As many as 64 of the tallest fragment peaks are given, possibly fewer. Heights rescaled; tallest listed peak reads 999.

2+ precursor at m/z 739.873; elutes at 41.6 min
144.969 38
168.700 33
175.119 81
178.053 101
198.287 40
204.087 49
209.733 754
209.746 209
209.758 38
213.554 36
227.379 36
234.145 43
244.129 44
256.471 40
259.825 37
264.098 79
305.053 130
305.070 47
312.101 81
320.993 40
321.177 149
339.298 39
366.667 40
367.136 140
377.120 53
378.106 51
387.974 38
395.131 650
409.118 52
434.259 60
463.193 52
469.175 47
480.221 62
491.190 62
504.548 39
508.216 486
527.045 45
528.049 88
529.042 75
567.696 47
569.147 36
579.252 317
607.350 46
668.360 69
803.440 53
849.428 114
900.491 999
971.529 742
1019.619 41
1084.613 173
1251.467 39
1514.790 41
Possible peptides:
* [+27.9949]-DNHLAPGQQTTLR [75%]
Observed mass: 1477.731 Da
Explained peaks:
m/z 175.119: y1
m/z 803.440: y7
m/z 900.491: y8
m/z 971.529: y9
m/z 1084.613: y10
m/z 668.360: y12 2+
m/z 395.131: b3
m/z 508.216: b4
m/z 579.252: b5
m/z 377.120: b3-H2O
m/z 378.106: b3-NH3
m/z 491.190: b4-NH3
m/z 367.136: a3
m/z 480.221: a4

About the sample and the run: Sample: Mus musculus. Conditions of this sample: material: cerebrospinal fluid. The proteins had been digested by trypsin. MS instrument: Q Exactive HF | fragmentation: HCD.